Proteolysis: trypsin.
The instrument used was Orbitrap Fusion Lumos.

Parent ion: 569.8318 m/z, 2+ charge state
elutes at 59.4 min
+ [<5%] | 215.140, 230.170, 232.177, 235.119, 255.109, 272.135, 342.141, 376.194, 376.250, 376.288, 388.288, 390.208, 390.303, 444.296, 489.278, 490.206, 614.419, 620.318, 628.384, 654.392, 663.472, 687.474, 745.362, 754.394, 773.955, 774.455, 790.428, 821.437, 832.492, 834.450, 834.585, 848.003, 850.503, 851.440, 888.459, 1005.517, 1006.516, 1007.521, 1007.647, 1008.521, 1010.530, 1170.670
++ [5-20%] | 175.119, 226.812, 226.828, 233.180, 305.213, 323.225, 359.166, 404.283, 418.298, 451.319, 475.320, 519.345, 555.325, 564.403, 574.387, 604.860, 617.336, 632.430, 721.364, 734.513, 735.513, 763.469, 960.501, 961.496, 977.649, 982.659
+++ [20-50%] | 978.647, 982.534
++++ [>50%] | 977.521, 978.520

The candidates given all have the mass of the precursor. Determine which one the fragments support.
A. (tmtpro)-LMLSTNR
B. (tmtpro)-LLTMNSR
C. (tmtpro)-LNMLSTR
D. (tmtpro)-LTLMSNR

D - (tmtpro)-LTLMSNR. The b and y ion matches total 5 for A, 6 for B, 3 for C and 9 for D.

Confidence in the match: firm, 99%
Peak identities: 175.119 y1 +R; 376.194 y3 +SN; 620.318 y5 +LM; 721.364 y6 +T; 418.298 b1 +(tmtpro)-L; 519.345 b2 +T; 632.430 b3 +L; 763.469 b4 +M; 850.503 b5 +S; 272.135 y2-NH3; 359.166 y3-NH3; 490.206 y4-NH3; 614.419 b3-H2O; 832.492 b5-H2O; 390.303 a1; 305.213 intact tag